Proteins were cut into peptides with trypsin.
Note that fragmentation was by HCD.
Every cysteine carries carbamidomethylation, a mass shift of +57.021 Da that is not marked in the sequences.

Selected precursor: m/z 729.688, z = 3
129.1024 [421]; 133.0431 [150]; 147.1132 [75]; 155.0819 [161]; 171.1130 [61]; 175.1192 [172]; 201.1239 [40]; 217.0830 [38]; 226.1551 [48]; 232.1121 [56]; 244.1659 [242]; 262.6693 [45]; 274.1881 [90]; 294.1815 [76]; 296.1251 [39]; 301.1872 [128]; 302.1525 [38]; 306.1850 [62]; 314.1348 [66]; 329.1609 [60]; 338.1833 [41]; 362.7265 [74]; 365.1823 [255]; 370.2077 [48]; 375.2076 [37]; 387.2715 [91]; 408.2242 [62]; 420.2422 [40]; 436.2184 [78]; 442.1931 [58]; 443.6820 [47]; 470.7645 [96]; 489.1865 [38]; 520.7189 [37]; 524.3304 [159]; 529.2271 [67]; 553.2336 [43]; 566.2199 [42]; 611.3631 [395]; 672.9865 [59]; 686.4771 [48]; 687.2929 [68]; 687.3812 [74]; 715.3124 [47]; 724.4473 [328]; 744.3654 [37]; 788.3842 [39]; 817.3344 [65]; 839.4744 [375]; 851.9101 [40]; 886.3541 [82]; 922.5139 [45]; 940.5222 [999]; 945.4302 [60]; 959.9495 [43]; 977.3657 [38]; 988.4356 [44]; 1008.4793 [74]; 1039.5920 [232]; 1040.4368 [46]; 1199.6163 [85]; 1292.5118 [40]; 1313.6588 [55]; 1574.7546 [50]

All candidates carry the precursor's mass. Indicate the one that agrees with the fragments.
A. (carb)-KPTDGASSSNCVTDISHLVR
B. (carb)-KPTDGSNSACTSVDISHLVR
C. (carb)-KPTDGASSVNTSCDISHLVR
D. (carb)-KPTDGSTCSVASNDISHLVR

A.

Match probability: 99%
Ions assigned:
  133.0431 imm. C(cam)
  175.1192 y1
  201.1239 internal VT
  217.0830 internal TD
  262.6693 y4++
  274.1881 y2
  296.1251 internal PTD-H2O
  306.1850 y5++
  314.1348 internal PTD
  338.1833 internal ISH
  362.7265 y6++
  370.2077 b3
  387.2715 y3
  420.2422 y7++
  442.1931 internal PTDGA
  470.7645 y8++
  524.3304 y4
  529.2271 internal PTDGAS
  566.2199 b11-NH3++
  611.3631 y5
  724.4473 y6
  744.3654 y13++
  839.4744 y7
  851.9101 y16++
  922.5139 y8-H2O
  940.5222 y8
  959.9495 y18++
  988.4356 b10
  1008.4793 y19++
  1039.5920 y9
  1199.6163 y10
  1313.6588 y11
  1574.7546 y14